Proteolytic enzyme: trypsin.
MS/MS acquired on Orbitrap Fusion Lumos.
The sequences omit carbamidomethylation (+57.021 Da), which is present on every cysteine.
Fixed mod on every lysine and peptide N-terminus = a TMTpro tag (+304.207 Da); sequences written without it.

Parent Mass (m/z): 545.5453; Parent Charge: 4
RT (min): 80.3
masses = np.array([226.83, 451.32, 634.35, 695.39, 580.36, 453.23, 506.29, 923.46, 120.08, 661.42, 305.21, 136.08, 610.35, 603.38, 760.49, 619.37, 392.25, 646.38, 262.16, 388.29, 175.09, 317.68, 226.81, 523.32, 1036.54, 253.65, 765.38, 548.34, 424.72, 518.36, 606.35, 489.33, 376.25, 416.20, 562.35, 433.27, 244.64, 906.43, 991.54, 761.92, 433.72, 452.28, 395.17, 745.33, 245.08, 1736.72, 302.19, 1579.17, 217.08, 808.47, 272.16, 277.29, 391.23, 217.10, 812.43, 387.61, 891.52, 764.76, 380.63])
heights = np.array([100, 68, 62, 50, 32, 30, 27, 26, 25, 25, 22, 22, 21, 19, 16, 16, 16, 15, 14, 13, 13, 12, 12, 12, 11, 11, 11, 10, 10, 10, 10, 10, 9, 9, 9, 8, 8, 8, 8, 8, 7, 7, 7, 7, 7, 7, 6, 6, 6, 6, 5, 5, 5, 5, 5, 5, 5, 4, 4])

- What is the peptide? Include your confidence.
  1) SNQMTGLFSTIDEK 99%

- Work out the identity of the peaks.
  451.32	y1
580.36	y2
695.39	y3
808.47	y4
392.25	b1
506.29	b2
634.35	b3
765.38	b4
923.46	b6
1036.54	b7
562.35	y2-18
906.43	b6-17
606.35	a3
272.16	int TGL
120.08	imm(F)
305.21	tag ion